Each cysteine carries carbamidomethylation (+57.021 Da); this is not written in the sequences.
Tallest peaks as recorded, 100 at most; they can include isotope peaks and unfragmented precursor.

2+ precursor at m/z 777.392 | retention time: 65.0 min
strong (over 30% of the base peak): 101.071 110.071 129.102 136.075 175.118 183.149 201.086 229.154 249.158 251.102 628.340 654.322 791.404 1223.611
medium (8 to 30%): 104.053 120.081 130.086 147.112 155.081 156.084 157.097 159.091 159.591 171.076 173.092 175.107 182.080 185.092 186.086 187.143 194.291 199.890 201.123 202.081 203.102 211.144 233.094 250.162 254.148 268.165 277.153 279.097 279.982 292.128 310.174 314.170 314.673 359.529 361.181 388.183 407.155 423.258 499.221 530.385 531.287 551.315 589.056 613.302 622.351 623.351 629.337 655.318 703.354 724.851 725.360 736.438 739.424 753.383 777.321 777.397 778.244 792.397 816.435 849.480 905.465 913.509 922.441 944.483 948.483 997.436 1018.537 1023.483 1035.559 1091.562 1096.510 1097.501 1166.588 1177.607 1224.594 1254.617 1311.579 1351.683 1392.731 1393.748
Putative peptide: TTQGMWNLAQIYK (0.99)
Chemical formula: C70H108N18O20S | Calculated monoisotopic mass: 1552.7708 Da | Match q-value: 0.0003 | Protein: Nuclear pore complex protein Nup153 (LOC116302529, A0A6P8IL71) | Location: 707-719 | Precursor neutral mass: 1552.769 Da | Order not shown by the fragments: N7-L8
Peak annotations:
136.075 immonium Y
101.071 immonium Q
129.102 y1-H2O
1223.611 y10
147.112 y1
1035.559 y8
159.091 immonium W
849.480 y7
1351.683 y11
175.107 a2
310.174 y2
104.053 immonium M
423.258 y3
1018.537 y8-NH3
203.102 b2
130.086 y1-NH3
1166.588 y9
622.351 y5
185.092 b2-H2O
388.183 b4
551.315 y4
623.351 y5 13C

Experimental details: Species of origin: Actinia fragacea. Protease for the digest: trypsin. Instrument | Q Exactive HF.